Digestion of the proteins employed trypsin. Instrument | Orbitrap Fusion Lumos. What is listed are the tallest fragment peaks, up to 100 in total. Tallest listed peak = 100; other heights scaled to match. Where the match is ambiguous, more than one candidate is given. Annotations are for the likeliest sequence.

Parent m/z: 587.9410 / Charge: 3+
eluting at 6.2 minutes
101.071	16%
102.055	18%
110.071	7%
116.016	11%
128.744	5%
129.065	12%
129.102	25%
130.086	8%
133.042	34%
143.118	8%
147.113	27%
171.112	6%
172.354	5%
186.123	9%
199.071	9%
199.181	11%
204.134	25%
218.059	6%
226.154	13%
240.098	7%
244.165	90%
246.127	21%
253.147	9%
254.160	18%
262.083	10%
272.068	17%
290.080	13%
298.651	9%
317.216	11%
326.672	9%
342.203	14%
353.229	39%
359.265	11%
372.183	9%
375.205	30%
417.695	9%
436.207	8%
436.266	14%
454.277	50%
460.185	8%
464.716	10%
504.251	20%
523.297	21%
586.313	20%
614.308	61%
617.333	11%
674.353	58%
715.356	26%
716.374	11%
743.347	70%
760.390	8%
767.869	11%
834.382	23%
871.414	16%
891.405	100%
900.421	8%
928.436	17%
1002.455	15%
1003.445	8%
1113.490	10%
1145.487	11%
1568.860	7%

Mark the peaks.
147.113 y1
244.165 y2
375.205 y3
504.251 y4
617.333 y5
674.353 y6
834.382 y7
417.695 y7^2
891.405 y8
254.160 b2
353.229 b3
454.277 b4
614.308 b5
743.347 b6
871.414 b7
436.207 b7^2
928.436 b8
464.716 b8^2
1145.487 b10
129.102 y1-H2O
130.086 y1-NH3
226.154 y2-H2O
436.266 b4-H2O
298.651 b5-H2O^2
586.313 a5
715.356 a6
143.118 GL-CO internal
171.112 GL internal
218.059 GC[Carbamidomethyl] internal
262.083 TC[Carbamidomethyl] internal
272.068 C[Carbamidomethyl]E-H2O internal
290.080 C[Carbamidomethyl]E internal
460.185 C[Carbamidomethyl]GLE internal
101.071 imm(Q)
102.055 imm(E)
133.042 imm(C(cam))

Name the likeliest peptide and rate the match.
RPVTC[Carbamidomethyl]EQGC[Carbamidomethyl]GLEMPK
Est. probability: 0.99
Runners-up: n/a